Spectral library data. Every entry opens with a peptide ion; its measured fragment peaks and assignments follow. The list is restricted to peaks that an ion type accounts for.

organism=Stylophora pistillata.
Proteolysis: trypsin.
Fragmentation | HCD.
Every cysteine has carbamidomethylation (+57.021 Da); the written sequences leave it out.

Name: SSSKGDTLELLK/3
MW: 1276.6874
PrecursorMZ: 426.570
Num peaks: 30
129.102 100 y1-H2O
130.086 34 y1-NH3
147.076 33 a2
147.113 51 y1
175.071 21 b2
187.143 12 y3^2
197.128 9 TL-H2O internal
199.181 11 LL-CO internal
215.138 16 TL internal
216.134 16 SK internal
227.174 3 LL internal
242.186 7 y2-H2O
243.133 23 LE internal
260.197 34 y2
356.216 7 LEL internal
373.280 24 y3
484.312 22 y4-H2O
500.289 3 y9-NH3^2
502.323 49 y4
508.802 15 y9^2
552.317 18 y10^2
562.244 14 b6
595.835 19 y11^2
615.411 16 y5
645.284 18 b7-H2O
663.291 29 b7
716.453 6 y6
776.375 3 b8
870.489 7 y8-H2O
888.504 45 y8
Match confidence: firm, 99%

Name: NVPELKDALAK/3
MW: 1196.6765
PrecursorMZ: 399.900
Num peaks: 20
129.102 51 y1-H2O
130.086 24 y1-NH3
147.113 47 y1
186.123 91 a2
200.139 8 y2-H2O
201.123 10 y2-NH3
214.119 13 b2
218.150 18 y2
328.862 26 y9^3
331.232 5 y3
340.187 7 PEL internal
379.741 8 y7^2
402.271 12 y4
435.257 35 y8-H2O^2
444.264 7 y8^2
492.789 100 y9^2
517.296 15 y5
645.392 16 y6
758.477 30 y7
887.517 17 y8
Match confidence: firm, 99%

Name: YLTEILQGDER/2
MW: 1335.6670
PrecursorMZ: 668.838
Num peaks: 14
136.076 100 Y immonium
175.119 38 y1
249.160 72 a2
277.155 33 b2
304.162 43 y2
344.183 19 LTE internal
476.210 23 y4
604.265 31 y5
659.840 27 precursor-H2O^2
660.347 29 precursor-H2O^2 iso1
717.354 82 y6
830.437 49 y7
959.479 27 y8
1060.531 93 y9
Match confidence: firm, 99%

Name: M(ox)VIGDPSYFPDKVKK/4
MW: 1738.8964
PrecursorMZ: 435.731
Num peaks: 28
120.081 87 F immonium
129.102 92 y1-H2O
130.086 35 y1-NH3
136.076 100 Y immonium
147.113 44 y1
157.097 9 PS-CO internal
185.091 14 PS internal
213.086 10 DP internal
219.116 47 a2
223.108 19 SY-CO internal
247.110 30 b2
251.101 12 SY internal
275.207 10 y2
341.182 14 PDK internal
357.729 32 y6^2
360.195 19 b3
403.560 12 y10^3
403.894 12 y10^3 iso1
431.263 26 y7^2
440.251 15 PDKV internal
468.243 19 b5-CH4SO
512.794 11 y8^2
532.240 32 b5
556.311 14 y9^2
568.344 9 PDKVK internal
595.830 9 y10-H2O^2
617.395 9 y5
714.451 57 y6
Match confidence: firm, 99%

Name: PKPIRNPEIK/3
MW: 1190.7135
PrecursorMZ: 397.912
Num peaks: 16
129.102 100 y1-H2O
130.086 16 y1-NH3
147.113 25 y1
226.155 12 b2
242.185 3 y2-H2O
260.197 19 y2
466.769 5 b8^2
474.787 3 y8-H2O^2
475.280 4 y8-NH3^2
481.290 3 PIRN internal
483.790 70 y8^2
547.839 8 y9^2
707.384 37 PIRNPE internal
756.435 2 y6
869.520 2 y7
932.535 2 b8
Match confidence: firm, 99%

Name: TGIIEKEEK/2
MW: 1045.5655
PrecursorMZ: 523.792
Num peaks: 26
129.102 96 y1-H2O
130.086 19 y1-NH3
131.082 6 a2
147.113 34 y1
159.076 24 b2
244.165 4 a3
258.145 17 y2-H2O
272.160 37 b3
276.155 17 y2
387.188 6 y3-H2O
405.200 7 y3
444.752 22 y7^2
473.266 17 y8^2
500.270 7 IEKE internal
514.292 26 b5
514.784 49 precursor-H2O^2
515.279 21 precursor-NH3^2
533.292 18 y4
644.325 5 y5-H2O
662.332 40 y5
757.411 6 y6-H2O
771.431 14 b7
775.419 100 y6
888.497 7 y7
900.462 5 b8
945.529 6 y8
Match confidence: firm, 99%